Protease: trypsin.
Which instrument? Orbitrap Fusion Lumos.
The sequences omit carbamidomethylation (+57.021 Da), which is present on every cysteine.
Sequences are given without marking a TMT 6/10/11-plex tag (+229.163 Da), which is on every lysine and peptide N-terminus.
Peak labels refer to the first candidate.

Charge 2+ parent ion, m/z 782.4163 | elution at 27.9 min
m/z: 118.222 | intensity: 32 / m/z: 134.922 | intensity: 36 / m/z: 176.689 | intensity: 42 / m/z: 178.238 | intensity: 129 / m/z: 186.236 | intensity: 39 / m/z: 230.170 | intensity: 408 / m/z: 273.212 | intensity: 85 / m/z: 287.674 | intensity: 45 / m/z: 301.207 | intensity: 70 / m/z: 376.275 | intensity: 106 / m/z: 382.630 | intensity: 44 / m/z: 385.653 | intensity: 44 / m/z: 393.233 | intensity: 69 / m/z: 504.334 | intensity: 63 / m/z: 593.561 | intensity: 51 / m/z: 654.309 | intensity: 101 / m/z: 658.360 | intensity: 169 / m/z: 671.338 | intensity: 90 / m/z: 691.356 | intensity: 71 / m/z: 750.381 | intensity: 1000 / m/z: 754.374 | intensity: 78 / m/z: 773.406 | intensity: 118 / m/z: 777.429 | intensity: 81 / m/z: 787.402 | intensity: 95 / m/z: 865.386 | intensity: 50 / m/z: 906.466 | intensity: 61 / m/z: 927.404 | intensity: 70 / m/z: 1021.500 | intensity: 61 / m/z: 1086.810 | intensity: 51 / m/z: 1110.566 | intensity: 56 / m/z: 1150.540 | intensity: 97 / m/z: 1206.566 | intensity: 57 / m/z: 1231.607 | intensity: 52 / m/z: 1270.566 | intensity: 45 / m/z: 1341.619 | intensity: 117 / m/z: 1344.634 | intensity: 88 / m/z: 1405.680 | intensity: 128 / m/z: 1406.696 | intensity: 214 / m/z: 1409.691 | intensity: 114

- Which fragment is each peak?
  intact tag: 230.170
a1: 273.212
b1: 301.207
y1: 376.275
y2: 504.334
b4: 658.360
precursor-H2O++: 773.406
y5: 777.429
b5: 787.402
y6: 906.466
y7: 1021.500
y8: 1150.540

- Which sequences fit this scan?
  AIEDEGSEQK (confidence 99%)

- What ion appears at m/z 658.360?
  Ion: b4. m/z: 658.360. Corresponds to the first 4 residues (AIED), charge 1+.

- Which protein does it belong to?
  Serpin family C member 1 (SERPINC1, A0ABI7WBG2), residues 107 to 116.

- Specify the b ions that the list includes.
  b1, b4 and b5.